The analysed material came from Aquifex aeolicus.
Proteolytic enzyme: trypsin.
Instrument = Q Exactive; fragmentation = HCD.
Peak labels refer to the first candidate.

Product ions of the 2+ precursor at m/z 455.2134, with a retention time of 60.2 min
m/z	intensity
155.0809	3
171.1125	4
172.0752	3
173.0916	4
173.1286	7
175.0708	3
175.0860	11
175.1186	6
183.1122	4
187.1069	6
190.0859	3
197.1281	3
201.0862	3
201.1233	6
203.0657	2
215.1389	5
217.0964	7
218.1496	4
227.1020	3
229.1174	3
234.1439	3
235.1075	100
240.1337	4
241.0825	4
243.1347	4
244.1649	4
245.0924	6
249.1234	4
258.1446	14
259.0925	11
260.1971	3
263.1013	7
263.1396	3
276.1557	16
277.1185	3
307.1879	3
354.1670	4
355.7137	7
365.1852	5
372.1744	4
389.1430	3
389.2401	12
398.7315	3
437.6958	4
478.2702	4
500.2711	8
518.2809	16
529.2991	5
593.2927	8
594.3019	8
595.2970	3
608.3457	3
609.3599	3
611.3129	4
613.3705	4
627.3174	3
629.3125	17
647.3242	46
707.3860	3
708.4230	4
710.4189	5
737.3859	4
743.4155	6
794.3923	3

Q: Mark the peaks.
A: 215.1389: internal EI-CO, 235.1075: a2, 241.0825: internal EE-H2O, 243.1347: internal EI, 245.0924: b2-H2O, 249.1234: internal FE-CO, 258.1446: y2-H2O, 259.0925: internal EE, 263.1013: b2, 276.1557: y2, 277.1185: internal FE, 354.1670: internal EEI-H2O, 372.1744: internal EEI, 389.2401: y3, 500.2711: y4-H2O, 518.2809: y4, 629.3125: y5-H2O, 647.3242: y5, 794.3923: y6

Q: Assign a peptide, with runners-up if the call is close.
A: DFEEIEK (99%)

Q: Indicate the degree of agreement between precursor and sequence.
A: The expected m/z is 455.2136, making the error -0.5 ppm.

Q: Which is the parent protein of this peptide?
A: Large ribosomal subunit protein uL2 (rplB, O66434), residues 20 to 26.

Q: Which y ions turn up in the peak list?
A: y2, y3, y4, y5 and y6.

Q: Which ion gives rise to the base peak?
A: m/z 235.1075 represents a2, namely the first 2 residues (DF), charge 1+, minus CO.